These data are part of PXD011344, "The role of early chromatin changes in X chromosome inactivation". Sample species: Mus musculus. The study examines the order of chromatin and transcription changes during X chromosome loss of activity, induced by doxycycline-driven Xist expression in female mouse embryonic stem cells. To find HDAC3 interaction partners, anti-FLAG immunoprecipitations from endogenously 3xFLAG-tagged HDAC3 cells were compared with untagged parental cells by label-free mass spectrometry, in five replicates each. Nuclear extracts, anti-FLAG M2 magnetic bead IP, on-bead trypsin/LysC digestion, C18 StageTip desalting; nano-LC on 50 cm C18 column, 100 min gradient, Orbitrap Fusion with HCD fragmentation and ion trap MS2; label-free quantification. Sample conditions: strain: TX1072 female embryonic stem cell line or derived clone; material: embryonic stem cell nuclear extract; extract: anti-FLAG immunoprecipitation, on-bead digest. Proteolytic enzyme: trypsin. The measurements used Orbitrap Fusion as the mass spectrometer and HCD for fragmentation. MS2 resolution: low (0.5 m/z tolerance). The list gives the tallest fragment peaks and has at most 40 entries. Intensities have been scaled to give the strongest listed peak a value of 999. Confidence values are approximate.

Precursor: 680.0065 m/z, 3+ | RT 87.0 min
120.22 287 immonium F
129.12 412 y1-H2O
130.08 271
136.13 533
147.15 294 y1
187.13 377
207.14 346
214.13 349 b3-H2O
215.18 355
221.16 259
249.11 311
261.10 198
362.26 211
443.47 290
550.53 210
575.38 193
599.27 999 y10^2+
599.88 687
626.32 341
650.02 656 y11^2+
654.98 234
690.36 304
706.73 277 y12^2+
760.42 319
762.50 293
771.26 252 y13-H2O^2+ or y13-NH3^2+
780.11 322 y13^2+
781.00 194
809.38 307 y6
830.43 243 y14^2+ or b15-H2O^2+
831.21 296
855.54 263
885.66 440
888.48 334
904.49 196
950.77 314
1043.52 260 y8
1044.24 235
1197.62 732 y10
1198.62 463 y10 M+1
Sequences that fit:
1. GSSFTFLTPGPHWDFTLK, 99%
Mods: none
Elemental formula: C98H136N22O26
Mass error: -1.0 ppm
Matched intensity: 42%
Bond coverage: 7 of 17
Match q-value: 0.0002
Organism: Mus musculus
Order not fixed by the main ion series: G1-T5, P9-G10, P11-H12, W13-L17